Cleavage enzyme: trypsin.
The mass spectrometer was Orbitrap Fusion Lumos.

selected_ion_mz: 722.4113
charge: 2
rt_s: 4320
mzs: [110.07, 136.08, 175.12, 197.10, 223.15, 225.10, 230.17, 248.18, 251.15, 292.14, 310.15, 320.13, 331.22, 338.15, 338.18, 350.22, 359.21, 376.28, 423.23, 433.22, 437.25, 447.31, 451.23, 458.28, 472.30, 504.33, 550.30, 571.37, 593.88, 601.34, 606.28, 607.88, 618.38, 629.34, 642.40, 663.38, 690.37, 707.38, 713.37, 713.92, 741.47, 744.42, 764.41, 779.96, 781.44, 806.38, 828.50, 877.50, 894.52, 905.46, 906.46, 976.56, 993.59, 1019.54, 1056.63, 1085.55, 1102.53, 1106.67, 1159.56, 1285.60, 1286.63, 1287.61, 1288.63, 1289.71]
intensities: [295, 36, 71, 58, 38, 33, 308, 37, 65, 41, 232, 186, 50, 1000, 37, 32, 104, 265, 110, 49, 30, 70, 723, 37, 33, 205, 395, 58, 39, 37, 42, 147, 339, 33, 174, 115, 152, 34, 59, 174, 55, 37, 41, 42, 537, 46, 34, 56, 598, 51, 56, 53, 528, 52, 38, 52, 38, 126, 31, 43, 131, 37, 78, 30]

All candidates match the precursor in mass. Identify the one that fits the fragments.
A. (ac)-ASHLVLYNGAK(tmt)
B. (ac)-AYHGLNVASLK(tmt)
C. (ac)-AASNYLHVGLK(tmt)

The peptide is (ac)-ASHLVLYNGAK(tmt) (A).

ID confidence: 99%
Fragment assignments: 110.07 -> Imm-H; 136.08 -> Imm-Y; 197.10 -> int SH-CO; 223.15 -> int HL-CO; 225.10 -> int SH; 230.17 -> intact tag; 251.15 -> int HL; 310.15 -> a3; 320.13 -> b3-H2O; 338.15 -> b3; 338.18 -> int SHL; 350.22 -> int HLV; 376.28 -> y1; 423.23 -> a4; 433.22 -> b4-H2O; 437.25 -> int SHLV; 447.31 -> y2; 451.23 -> b4; 504.33 -> y3; 550.30 -> b5; 618.38 -> y4; 663.38 -> b6; 764.41 -> y5-NH3; 781.44 -> y5; 877.50 -> y6-NH3; 894.52 -> y6; 976.56 -> y7-NH3; 993.59 -> y7; 1106.67 -> y8